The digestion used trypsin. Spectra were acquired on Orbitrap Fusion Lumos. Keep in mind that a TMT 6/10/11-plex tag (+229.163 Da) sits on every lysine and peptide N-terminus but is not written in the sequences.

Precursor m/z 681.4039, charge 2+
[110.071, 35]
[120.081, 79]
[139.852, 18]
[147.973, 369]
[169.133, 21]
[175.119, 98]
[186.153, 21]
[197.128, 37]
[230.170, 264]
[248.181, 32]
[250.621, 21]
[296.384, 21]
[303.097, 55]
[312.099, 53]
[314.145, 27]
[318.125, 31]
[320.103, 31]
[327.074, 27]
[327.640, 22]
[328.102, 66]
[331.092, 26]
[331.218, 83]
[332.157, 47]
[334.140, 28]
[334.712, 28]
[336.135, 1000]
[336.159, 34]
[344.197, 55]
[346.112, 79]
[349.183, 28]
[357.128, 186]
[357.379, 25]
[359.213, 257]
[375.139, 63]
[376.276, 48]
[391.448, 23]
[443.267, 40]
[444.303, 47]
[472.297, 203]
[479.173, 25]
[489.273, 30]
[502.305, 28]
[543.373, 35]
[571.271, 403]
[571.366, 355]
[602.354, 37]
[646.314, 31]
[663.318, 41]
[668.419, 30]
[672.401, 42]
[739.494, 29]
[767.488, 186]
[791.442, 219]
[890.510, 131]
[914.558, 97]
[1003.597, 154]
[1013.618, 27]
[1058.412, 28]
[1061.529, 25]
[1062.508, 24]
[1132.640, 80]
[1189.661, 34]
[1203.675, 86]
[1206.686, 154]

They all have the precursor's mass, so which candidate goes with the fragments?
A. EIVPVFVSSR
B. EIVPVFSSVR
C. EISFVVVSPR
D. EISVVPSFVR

Which one? A, EIVPVFVSSR. The b and y ions that match come to 13 for A, 11 for B, 6 for C and 6 for D.

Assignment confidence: 99%
Ion assignments: 120.081 imm. F; 175.119 y1; 230.170 tag ion; 331.218 a1; 332.157 y3-NH3; 344.197 int(PVF); 349.183 y3; 359.213 b1; 443.267 int(VPVF); 444.303 a2; 472.297 b2; 502.305 y9²⁺; 543.373 a3; 571.366 b3; 668.419 b4; 672.401 precursor-H2O²⁺; 739.494 a5; 767.488 b5; 791.442 y7; 890.510 y8; 914.558 b6; 1003.597 y9; 1013.618 b7